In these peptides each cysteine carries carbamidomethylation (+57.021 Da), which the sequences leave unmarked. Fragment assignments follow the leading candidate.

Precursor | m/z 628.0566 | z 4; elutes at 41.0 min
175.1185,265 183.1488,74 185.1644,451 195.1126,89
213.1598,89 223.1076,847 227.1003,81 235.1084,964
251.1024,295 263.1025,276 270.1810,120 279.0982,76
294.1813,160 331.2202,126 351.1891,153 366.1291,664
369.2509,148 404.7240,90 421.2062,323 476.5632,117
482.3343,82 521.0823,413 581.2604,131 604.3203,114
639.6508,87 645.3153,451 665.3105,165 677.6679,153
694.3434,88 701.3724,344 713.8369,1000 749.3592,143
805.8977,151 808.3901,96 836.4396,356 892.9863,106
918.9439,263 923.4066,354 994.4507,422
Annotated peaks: y1 at 175.1185 | int PP at 195.1126 | a2 at 223.1076 | int PE at 227.1003 | int FS at 235.1084 | b2 at 251.1024 | int DF at 263.1025 | int YD at 279.0982 | y2 at 331.2202 | b3 at 366.1291 | y6 2+ at 404.7240 | int PPPE at 421.2062 | y17 3+ at 645.3153 | y11 2+ at 665.3105 | y18 3+ at 677.6679 | y12 2+ at 713.8369 | y13 2+ at 749.3592 | y14 2+ at 805.8977 | y16 2+ at 918.9439
Proposed sequence: SYDIPPPELAPGGEYDFSKDRR
Reliability: confident
Share of listed intensity explained: 62%
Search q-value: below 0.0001
Protein's organism: Caulobacter vibrioides
Measured neutral mass: 2508.197 Da
Order not fixed by the main ion series: S1-Y2, P7-E8, G12-D16, F17-D20

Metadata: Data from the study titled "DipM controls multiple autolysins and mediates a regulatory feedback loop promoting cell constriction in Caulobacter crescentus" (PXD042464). Species: Caulobacter vibrioides. The sample was digested using trypsin. Mass spectrometer Q Exactive Plus, fragmentation HCD.